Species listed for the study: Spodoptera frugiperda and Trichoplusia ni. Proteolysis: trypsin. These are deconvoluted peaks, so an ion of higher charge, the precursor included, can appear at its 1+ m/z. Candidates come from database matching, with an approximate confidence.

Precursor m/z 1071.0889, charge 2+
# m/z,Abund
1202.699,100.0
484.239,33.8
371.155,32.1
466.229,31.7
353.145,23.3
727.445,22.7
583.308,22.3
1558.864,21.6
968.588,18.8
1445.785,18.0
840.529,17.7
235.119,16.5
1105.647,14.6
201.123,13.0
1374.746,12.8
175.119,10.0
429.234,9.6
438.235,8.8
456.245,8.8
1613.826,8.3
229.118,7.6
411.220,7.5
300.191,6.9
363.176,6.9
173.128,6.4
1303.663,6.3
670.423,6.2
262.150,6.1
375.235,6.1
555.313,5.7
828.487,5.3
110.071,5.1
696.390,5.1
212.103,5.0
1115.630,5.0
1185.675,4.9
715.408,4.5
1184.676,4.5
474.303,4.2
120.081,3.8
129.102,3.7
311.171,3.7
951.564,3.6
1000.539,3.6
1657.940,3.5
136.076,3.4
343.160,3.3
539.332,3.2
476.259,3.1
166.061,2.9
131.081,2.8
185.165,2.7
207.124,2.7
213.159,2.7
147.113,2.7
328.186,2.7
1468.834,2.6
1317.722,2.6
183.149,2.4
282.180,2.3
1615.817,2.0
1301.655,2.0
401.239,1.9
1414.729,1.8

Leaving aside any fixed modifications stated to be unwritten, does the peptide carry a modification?
Yes. Modification entry: cyclisation to pyroglutamate on the N-terminus.

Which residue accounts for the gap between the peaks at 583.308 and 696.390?
Gap: 113.082 | Match: leucine or isoleucine (L/I) | Residue mass: 113.084

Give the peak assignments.
| m/z | ion |
|---|---|
| 175.119 | y1+ +R |
| 262.150 | y2+ +S |
| 375.235 | y3+ +I |
| 474.303 | y4+ +V |
| 670.423 | y6+ +PV |
| 727.445 | y7+ +G |
| 840.529 | y8+ +L |
| 968.588 | y9+ +Q |
| 1105.647 | y10+ +H |
| 1202.699 | y11+ +P |
| 1317.722 | y12+ +D |
| 1374.746 | y13+ +G |
| 1445.785 | y14+ +A |
| 1558.864 | y15+ +L |
| 1657.940 | y16+ +V |
| 371.155 | b4+ |
| 484.239 | b5+ +L |
| 583.308 | b6+ +V |
| 696.390 | b7+ +L |
| 1301.655 | b13+ |
| 1414.729 | b14+ +L |
| 951.564 | y9-NH3+ |
| 1185.675 | y11-NH3+ |
| 353.145 | b4-H2O+ |
| 466.229 | b5-H2O+ |
| 343.160 | a4+ |
| 456.245 | a5+ |
| 555.313 | a6+ |
| 173.128 | IS-CO internal |
| 185.165 | LV-CO internal |
| 201.123 | IS internal |
| 207.124 | PH-CO internal |
| 213.159 | LV internal |
| 235.119 | PH internal |
| 282.180 | VIS-H2O internal |
| 300.191 | VIS internal |
| 363.176 | PHQ internal |
| 476.259 | PHQL internal |
| 110.071 | imm. H |

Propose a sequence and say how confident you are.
{"[Gln->pyro-Glu]-QTGTLVLAGDPHQLGPVVISR": "99%"}

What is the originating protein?
RNA helicase (LOC118275766, A0A9R0DQG3, Spodoptera frugiperda), residues 596 to 616; the same sequence is also encoded elsewhere (other genes: 1).

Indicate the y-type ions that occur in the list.
y1, y2, y3, y4, y6, y7, y8, y9, y10, y11, y12, y13, y14, y15 and y16.

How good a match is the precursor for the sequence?
The calculated value is m/z 1071.0893, and the resulting error is -0.4 ppm.

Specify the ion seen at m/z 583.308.
The identity of the m/z 583.308 peak is b6+: the first 6 residues (QTGTLV), charge 1+.